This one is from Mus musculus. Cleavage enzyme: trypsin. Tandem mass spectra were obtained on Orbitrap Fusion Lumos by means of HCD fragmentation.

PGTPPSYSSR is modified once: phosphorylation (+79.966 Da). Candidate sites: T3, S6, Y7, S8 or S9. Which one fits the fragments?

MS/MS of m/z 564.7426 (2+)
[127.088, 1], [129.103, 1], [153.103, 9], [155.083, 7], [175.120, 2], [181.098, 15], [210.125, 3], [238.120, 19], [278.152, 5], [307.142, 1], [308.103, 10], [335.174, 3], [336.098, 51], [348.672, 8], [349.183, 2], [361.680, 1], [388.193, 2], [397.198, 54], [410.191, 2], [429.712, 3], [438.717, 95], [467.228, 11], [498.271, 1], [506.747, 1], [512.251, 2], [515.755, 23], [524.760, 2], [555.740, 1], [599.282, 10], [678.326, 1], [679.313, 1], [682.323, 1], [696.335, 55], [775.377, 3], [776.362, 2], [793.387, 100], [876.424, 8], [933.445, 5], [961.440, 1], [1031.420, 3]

There is a fit between y7^2+ at 397.198, y6 at 696.335 and y7 at 793.387 and T3, and none between y7^2+ at 397.198, y6 at 696.335 and y7 at 793.387 and S6. Ion(s) y7^2+ at 397.198, y6 at 696.335 and y7 at 793.387: match for T3, no match for Y7. Looking at y7^2+ at 397.198, y6 at 696.335 and y7 at 793.387, the match is with T3, not with S8. Result: site T3, PGT[Phospho]PPSYSSR.

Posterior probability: 99%
Fragment ions: 127.088: a2, 155.083: b2, 175.120: y1, 238.120: b3-98, 308.103: a3, 335.174: b4-98, 336.098: b3, 348.672: y6^2+, 349.183: y3, 388.193: y7-18^2+, 397.198: y7^2+, 438.717: y8-98^2+, 467.228: y9-98^2+, 512.251: y4, 515.755: precursor-98^2+, 555.740: precursor-18^2+, 599.282: y5, 678.326: y6-18, 679.313: y6-17, 682.323: b7-98, 696.335: y6, 775.377: y7-18, 776.362: y7-17, 793.387: y7, 876.424: y8-98, 933.445: y9-98, 1031.420: y9